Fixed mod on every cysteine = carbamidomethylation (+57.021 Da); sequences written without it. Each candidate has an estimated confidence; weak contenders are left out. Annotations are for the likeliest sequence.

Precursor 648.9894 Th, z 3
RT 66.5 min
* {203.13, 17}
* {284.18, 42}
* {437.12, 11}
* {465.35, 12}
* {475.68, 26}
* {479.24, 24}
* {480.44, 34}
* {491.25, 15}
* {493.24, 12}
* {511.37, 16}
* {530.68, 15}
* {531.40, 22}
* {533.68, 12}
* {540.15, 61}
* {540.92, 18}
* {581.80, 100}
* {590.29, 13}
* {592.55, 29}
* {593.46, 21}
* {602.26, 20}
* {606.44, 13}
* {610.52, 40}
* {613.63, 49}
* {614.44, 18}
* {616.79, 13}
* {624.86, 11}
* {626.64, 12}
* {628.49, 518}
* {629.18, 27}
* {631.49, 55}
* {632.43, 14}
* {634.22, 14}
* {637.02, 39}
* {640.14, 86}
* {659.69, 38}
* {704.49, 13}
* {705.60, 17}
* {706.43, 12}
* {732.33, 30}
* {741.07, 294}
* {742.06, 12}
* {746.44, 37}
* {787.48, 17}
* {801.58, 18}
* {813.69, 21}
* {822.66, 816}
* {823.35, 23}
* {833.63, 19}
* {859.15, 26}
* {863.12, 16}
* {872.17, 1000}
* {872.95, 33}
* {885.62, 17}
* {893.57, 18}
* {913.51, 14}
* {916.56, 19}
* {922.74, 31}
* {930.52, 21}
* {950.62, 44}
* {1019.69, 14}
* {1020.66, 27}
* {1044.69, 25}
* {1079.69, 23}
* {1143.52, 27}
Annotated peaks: b3-18 at 284.18, y9^2+ at 480.44, y15^3+ at 581.80, b5-18 at 610.52, b5 at 628.49, y6 at 631.49, y6 13C at 632.43, y12^2+ at 659.69, y13^2+ at 741.07, y14-18^2+ at 813.69, y14^2+ at 822.66, y15^2+ at 872.17, y16^2+ at 922.74
Best match: TTVYYDQDVKTDALQGK [99%]
Chemical formula: C85H133N21O31 | Calculated monoisotopic mass: 1943.9476 Da | Intensity explained: 72% | Bond coverage: 7 of 16 | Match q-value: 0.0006 | Observed mass: 1943.946 Da | Order taken from the database: D6-D8, V9-T11, D12-K17

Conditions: Source organism: Staphylococcus aureus subsp. aureus str. Newman. Digestion of the proteins employed trypsin. Precursors were fragmented using CID. Fragment masses are of low resolution, good to about 0.5 m/z.